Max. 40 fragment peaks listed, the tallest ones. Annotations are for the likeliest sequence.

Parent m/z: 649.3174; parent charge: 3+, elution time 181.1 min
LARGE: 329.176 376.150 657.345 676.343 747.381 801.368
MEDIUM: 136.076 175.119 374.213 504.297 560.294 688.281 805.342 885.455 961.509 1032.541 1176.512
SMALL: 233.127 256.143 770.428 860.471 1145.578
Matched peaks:
- 136.076: imm(Y)
- 175.119: y1
- 329.176: y6^2+
- 374.213: y4
- 376.150: int(PYD)
- 560.294: y5
- 657.345: y6
- 688.281: b5
- 770.428: y7
- 801.368: b6
- 885.455: y8
- 1145.578: y10
- 1176.512: b9
Candidates, best first:
  VQHC[+57.0215]YLPYDLPWAAGR 99%
Intensity explained: 74% | Cleavages seen: 8 of 15 | Protein: 3-deoxy-D-manno-octulosonic acid transferase (waaA, Q88D99) | Position in protein: 103-118 | Species: Pseudomonas putida | Residues whose order the peaks leave open: V1-Y5, P7-Y8, A13-G15

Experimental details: Biological source: Pseudomonas putida KT2440. The peptides result from digestion with trypsin. The data come from LTQ Orbitrap XL.